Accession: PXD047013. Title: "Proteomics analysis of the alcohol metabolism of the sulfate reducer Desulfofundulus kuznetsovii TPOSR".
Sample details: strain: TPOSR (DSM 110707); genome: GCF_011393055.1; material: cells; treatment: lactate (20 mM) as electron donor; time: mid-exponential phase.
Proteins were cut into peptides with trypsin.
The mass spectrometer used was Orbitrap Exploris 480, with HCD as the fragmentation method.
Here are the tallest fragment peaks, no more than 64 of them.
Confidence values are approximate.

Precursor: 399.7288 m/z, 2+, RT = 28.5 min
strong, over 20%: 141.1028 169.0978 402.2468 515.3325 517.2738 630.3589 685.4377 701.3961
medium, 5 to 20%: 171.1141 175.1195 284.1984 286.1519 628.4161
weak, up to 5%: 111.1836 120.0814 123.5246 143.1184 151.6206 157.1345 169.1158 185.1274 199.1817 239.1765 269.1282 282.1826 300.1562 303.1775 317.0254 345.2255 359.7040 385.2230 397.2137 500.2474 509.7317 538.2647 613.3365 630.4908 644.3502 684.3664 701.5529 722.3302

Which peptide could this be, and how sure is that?
1. PAIDVQR, probability 0.99

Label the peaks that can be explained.
ion	m/z
y(6)	701.3961
y(5)	630.3589
y(3)	402.2468
b(2)	169.0978
a(2)	141.1028
y(4)	517.2738
y(1)	175.1195
y(2)-NH3	286.1519
y(3)-NH3	385.2230
b(4)	397.2137
y(2)	303.1775
y(6)-NH3	684.3664
y(4)-NH3	500.2474
b(3)	282.1826
y(5)-NH3	613.3365
internal-AID	300.1562
internal-AI-CO	157.1345
internal-AI	185.1274